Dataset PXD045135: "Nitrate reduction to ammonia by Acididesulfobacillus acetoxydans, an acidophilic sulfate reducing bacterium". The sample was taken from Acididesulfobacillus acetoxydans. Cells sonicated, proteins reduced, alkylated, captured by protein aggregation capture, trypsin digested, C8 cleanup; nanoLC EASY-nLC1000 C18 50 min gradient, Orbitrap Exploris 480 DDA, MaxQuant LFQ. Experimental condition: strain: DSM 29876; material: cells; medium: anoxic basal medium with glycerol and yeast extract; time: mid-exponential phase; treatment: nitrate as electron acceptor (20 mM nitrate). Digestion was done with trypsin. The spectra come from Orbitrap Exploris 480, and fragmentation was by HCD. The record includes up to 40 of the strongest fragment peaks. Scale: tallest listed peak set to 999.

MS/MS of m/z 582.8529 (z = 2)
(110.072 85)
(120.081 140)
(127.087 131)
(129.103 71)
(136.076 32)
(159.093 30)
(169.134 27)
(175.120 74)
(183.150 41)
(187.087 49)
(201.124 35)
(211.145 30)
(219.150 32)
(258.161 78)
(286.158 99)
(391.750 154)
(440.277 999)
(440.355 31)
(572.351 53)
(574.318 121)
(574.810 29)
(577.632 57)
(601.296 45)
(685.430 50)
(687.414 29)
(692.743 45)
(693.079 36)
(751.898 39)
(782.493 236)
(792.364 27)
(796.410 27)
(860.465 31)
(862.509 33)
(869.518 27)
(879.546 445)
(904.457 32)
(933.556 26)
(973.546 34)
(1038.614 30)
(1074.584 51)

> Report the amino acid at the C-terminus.
Arginine, written R.

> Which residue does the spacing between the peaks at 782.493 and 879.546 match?
The gap comes to 97.053. The residue that fits is proline (P), residue mass 97.053.

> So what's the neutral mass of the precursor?
In daltons, 1163.691, from (m/z − 1.00728) × 2.

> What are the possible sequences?
* VWPPLLQGVR (prob. 99%)

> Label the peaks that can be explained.
159.093 -> Imm-W; 175.120 -> y1; 183.150 -> int. PL-CO; 211.145 -> int. PL; 258.161 -> a2; 286.158 -> b2; 391.750 -> y7²⁺; 440.277 -> y8²⁺; 572.351 -> y5; 782.493 -> y7; 879.546 -> y8

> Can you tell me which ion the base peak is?
The peak at m/z 440.277 belongs to y8²⁺, i.e. the last 8 residues (PPLLQGVR), charge 2+.

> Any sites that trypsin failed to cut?
Missed cleavages: none.

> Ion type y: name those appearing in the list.
y1, y5, y7 and y8.